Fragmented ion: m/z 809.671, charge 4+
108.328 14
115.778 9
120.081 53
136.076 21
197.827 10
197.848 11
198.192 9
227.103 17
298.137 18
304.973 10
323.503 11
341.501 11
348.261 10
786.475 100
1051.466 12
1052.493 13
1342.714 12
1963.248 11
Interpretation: VMQELTEYGLVPEAWGGETIFVPLSALTGK (confidence 0.60)
Peak assignments: 786.48 y8, 120.08 Imm-F, 136.08 Imm-Y, 298.14 PEA internal, 227.10 PE internal, 1051.47 b9

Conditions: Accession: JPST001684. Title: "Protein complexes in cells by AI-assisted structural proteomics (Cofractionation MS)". The sample material stems from Bacillus subtilis subsp. subtilis str. 168. Sample details: strain: 168. Peptides were produced with trypsin as the protease. The instrument was Q Exactive.